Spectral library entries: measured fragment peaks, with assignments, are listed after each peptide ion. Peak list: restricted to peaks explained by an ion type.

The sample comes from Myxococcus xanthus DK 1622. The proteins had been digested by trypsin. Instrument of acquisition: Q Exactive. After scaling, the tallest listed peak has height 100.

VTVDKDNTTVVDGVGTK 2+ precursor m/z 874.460
129.102 (54) y1-H2O,
147.113 (15) y1,
173.128 (19) a2,
183.113 (18) b2-H2O,
201.123 (36) b2,
244.129 (46) internal DK,
248.160 (13) y2,
282.181 (18) b3-H2O,
305.182 (55) y3,
415.217 (31) b4,
461.273 (99) y5,
576.299 (100) y6,
667.353 (15) y13(2+),
675.367 (42) y7,
774.409 (40) y15(2+),
865.455 (35) p-H2O(2+),
1090.578 (19) y11,
1205.608 (54) y12,
1448.725 (15) y14
Chance of being right: 0.99

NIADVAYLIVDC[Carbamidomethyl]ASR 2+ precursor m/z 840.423
136.076 (27) immonium Y,
157.134 (11) internal IA-CO,
171.112 (8) internal VA,
175.119 (21) y1,
185.128 (8) internal IA,
187.072 (3) internal AD,
187.108 (2) internal DV-CO,
199.181 (3) internal LI-CO,
200.139 (100) a2,
215.103 (2) internal DV,
227.176 (2) internal LI,
228.134 (64) b2,
262.151 (4) y2,
281.161 (2) b3-H2O,
282.144 (6) b3-NH3,
286.140 (19) internal ADV,
299.171 (23) b3,
300.156 (2) internal IAD,
348.193 (2) internal AYL,
357.175 (9) internal ADVA,
397.171 (8) b4-NH3,
414.199 (34) b4,
485.276 (6) a5,
493.219 (39) y4,
496.236 (3) b5-NH3,
513.270 (11) b5,
567.280 (3) b6-NH3,
584.305 (9) b6,
608.245 (18) y5,
707.313 (34) y6,
730.336 (4) b7-NH3,
747.370 (6) b7,
820.397 (45) y7,
843.433 (3) b8-NH3,
860.457 (2) b8,
933.485 (36) y8,
1096.546 (47) y9,
1167.580 (61) y10,
1266.649 (21) y11,
1381.678 (20) y12,
1452.710 (31) y13
Chance of being right: 0.99